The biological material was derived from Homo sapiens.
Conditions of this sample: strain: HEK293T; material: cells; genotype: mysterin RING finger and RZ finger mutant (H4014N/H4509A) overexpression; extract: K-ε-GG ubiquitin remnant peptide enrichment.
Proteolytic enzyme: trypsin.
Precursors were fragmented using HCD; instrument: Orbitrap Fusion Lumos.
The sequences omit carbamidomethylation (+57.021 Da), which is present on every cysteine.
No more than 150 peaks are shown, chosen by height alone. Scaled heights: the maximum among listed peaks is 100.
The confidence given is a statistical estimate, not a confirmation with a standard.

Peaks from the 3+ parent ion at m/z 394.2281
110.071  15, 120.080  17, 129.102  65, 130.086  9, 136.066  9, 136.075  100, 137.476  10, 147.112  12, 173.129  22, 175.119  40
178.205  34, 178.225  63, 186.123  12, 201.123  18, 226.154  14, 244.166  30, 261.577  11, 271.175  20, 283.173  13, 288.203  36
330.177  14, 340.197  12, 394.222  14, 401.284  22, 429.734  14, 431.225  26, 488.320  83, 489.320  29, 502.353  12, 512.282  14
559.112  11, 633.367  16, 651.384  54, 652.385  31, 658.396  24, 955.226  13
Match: SK(+114.04)TVYSILR - secure
PTMs: a diglycine remnant of ubiquitin on K2 | Chemical formula: C52H89N15O16 | Theoretical neutral mass: 1179.6612 Da | Error: +1.1 ppm | Share of listed intensity explained: 56% | From protein: Eukaryotic translation initiation factor 2 subunit 1 (EIF2S1, P05198) | Protein positions: 105-113
Identified fragments: {"136.075": "immonium Y", "488.320": "y4", "651.384": "y5", "175.119": "y1", "288.203": "y2", "652.385": "y5 M+1", "489.320": "y4 M+1", "431.225": "b3", "173.129": "internal TV-CO", "401.284": "y3", "271.175": "y2-NH3", "201.123": "internal TV", "633.367": "y5-H2O", "330.177": "b2", "512.282": "b4-H2O"}